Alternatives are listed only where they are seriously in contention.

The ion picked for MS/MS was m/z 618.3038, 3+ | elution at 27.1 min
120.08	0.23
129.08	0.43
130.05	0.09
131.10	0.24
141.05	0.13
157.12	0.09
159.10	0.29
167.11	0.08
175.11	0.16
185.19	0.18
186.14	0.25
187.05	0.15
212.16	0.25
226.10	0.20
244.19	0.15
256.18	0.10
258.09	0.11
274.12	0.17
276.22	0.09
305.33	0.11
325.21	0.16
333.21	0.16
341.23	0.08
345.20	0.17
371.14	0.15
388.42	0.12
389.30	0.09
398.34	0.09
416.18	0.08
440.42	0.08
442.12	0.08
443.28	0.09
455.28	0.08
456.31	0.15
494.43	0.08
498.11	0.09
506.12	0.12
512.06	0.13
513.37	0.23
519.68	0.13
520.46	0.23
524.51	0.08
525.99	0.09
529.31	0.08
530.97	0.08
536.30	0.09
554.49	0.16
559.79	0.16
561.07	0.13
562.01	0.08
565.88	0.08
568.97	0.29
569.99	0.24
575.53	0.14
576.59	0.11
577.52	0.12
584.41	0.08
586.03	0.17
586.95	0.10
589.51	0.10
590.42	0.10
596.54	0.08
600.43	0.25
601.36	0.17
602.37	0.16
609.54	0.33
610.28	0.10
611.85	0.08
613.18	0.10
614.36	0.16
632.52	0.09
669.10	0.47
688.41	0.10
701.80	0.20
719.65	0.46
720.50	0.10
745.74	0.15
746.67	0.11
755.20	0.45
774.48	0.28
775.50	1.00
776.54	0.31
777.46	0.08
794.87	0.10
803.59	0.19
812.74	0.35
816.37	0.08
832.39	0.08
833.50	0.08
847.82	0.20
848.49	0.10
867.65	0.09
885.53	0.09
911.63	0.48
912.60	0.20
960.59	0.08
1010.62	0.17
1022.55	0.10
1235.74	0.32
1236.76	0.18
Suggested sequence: ASADATTPQVHC[Carbamidomethyl]TPIAGR [0.99]
Molecular formula: C76H125N25O27S
Theoretical neutral mass: 1851.8897 Da
Error: -0.1 ppm
Share of listed intensity explained: 33%
Backbone bonds with an ion: 12 of 17
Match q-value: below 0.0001
Species: Toxoplasma gondii
Marked peaks: {"b2+": 159.10, "y1+": 175.11, "b3-H2O+": 212.16, "b4+": 345.20, "y4-H2O+ or b5-H2O+": 398.34, "b5+": 416.18, "y8++": 456.31, "y9++": 506.12, "y5+": 513.37, "y6-H2O+": 596.54, "y11-H2O++": 609.54, "y6+": 614.36, "y12++": 669.10, "y13++ or b14++": 719.65, "y14++": 755.20, "y7+": 774.48, "y15++": 812.74, "y8+": 911.63, "y8+ 13C": 912.60, "y9+": 1010.62, "y11+": 1235.74, "y11+ 13C": 1236.76}

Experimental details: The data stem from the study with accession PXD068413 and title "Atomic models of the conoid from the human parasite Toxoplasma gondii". The sample comes from Toxoplasma gondii. Digestion enzyme: trypsin. Measurements were performed with Orbitrap Eclipse as the instrument. Fragment masses are of low resolution, good to about 0.5 m/z.